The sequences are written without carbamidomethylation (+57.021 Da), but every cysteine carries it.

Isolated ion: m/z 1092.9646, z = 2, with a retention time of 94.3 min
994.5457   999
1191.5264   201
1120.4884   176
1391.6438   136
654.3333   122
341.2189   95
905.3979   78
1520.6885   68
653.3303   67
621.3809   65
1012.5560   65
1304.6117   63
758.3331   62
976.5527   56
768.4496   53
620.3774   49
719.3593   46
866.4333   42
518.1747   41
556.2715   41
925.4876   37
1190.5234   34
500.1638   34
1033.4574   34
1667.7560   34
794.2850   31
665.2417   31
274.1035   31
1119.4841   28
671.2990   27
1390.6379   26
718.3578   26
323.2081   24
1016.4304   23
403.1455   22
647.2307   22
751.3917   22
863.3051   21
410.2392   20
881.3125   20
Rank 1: SGEEDFESLASQFSDCSSAK(+4)
Match confidence: very high, 99%
Alternative assignments: n/a
Formula: C89H129[2H]4N23O39S
Mass error: +2.0 ppm
Backbone bonds with an ion: 13 of 19
From protein: Peptidyl-prolyl cis-trans isomerase NIMA-interacting 1 (PIN1, Q13526)
Taxon: Homo sapiens
Observed mass: 2183.915 Da
Annotated peaks: b3 (274.1035), b4 (403.1455), b5-H2O (500.1638), b5 (518.1747), y5 (556.2715), b6-H2O (647.2307), b6 (665.2417), y6 (671.2990), y7 (758.3331), b7 (794.2850), b8-H2O (863.3051), b8 (881.3125), y8 (905.3979), y9-NH3 (1016.4304), y9 (1033.4574), y10 (1120.4884), y11 (1191.5264), y12 (1304.6117), y13 (1391.6438), y14 (1520.6885), y15 (1667.7560)

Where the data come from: The sample was obtained from Homo sapiens. The sample: strain: Jurkat (CD22BBz CAR clone) co-incubated with NALM6; material: cells; time: 15 min co-incubation; extract: phosphopeptides (TiO2 and Fe-NTA enrichment); fraction: high pH fraction 6. Proteolytic enzyme: trypsin. The instrument in this experiment was Q Exactive HF-X; ions were fragmented by HCD.